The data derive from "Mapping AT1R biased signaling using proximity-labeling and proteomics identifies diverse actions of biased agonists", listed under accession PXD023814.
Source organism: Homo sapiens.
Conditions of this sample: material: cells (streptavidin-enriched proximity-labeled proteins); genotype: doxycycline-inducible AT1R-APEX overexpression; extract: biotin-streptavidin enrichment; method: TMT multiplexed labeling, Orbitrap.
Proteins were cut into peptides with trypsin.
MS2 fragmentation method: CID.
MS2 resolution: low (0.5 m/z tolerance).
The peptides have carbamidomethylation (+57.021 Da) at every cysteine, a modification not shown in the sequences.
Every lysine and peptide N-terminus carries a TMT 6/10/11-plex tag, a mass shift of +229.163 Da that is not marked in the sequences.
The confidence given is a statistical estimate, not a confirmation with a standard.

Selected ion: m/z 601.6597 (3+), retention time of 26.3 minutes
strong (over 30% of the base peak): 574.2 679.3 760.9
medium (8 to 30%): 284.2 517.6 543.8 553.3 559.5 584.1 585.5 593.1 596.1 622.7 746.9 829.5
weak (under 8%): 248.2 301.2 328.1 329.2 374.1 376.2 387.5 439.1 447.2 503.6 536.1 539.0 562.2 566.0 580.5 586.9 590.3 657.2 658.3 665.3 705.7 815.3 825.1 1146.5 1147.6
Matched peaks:
* 284.2 = y2 +HQ
* 447.2 = y3 +Y
* 657.2 = y5 +PI
* 329.2 = y5 2+
* 580.5 = y9 2+
* 517.6 = b6 2+
* 1146.5 = b7 +I
* 574.2 = b7 2+
* 622.7 = b8 2+ +P
* 679.3 = b9 2+ +I
* 760.9 = b10 2+ +Y
* 553.3 = b11 3+ +H
Call: EREEFLIPIYHQ, probability 0.98
Mods: only the fixed ones
Elemental formula: C81[13C]4H128N19[15N]O23
Precursor error: +0.4 ppm
Share of listed intensity explained: 59%
Cleavages seen: 7 of 11
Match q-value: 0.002
From protein: Acetyl-CoA carboxylase 1 (ACACA, Q13085)
Location: 2170-2181
Cleavage: one end was not made by the enzyme
Stretches of unproven order: E1-E3, E4-L6